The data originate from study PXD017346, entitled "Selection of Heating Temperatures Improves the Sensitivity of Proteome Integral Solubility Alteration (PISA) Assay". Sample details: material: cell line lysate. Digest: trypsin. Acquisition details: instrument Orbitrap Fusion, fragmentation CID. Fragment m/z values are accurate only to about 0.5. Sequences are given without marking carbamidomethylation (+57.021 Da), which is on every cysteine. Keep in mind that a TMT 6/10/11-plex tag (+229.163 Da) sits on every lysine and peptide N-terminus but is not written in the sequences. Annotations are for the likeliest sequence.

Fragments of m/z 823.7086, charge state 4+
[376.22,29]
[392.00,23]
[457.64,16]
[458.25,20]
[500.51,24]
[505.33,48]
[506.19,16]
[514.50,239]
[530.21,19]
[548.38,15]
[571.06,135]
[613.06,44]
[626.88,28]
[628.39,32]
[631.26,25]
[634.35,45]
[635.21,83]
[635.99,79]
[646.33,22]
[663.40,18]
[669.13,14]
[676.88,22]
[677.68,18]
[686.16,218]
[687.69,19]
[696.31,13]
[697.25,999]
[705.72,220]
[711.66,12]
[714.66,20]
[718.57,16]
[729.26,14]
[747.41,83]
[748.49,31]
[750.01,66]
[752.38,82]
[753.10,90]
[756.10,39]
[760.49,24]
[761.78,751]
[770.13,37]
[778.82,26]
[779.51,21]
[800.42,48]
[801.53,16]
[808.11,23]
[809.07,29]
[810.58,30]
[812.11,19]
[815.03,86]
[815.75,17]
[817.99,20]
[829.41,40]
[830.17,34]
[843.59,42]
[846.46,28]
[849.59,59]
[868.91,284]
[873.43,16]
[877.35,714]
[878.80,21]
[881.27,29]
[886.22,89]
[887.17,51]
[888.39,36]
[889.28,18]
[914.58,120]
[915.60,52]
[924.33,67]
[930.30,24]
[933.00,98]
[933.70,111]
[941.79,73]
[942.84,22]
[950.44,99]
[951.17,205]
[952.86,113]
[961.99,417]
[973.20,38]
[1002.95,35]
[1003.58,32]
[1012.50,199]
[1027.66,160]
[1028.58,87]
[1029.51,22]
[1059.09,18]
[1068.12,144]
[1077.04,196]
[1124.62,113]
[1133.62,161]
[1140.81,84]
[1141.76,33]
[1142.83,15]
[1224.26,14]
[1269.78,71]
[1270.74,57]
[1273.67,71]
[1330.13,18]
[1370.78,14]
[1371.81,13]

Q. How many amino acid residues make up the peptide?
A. The peptide is 27 residues long.

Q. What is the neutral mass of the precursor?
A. Result 3290.805 Da; calc: (m/z − 1.00728) × 4.

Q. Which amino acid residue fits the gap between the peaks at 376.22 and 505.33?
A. Between the peaks lies a gap of 129.11, matching glutamate (E), for which the residue mass is 129.04.

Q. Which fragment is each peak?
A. [(376.22, "y1 +K"), (505.33, "y2 +E"), (634.35, "y3 +E"), (747.41, "y4 +L"), (846.46, "y5 +V"), (697.25, "y11++"), (761.78, "y12++ +E"), (868.91, "y14++ +TL"), (933.00, "y15++ +E"), (961.99, "y16++ +G"), (1012.50, "y17++ +T"), (1077.04, "y18++ +E"), (628.39, "b4"), (800.42, "b6 +TA"), (914.58, "b7 +N"), (1027.66, "b8 +I"), (514.50, "b8++"), (1140.81, "b9 +L"), (571.06, "b9++"), (1269.78, "b10 +E"), (686.16, "b11++ +T"), (886.22, "b15++"), (950.44, "b16++ +E"), (877.35, "b15-H2O++"), (506.19, "y2 iso1"), (748.49, "y4 iso1"), (801.53, "b6 iso1"), (915.60, "b7 iso1"), (1028.58, "b8 iso1"), (1141.76, "b9 iso1"), (1270.74, "b10 iso1")]

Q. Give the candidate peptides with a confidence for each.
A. VLGETANILETGETLEPAGAHLVLEEK
Estimated probability: 99%
Not ruled out: none

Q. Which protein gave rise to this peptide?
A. A-kinase anchor protein 12 (AKAP12, Q02952), residues 1430 to 1456.

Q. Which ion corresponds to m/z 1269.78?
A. Peak at m/z 1269.78, assigned b10: the first 10 residues (VLGETANILE), charge 1+.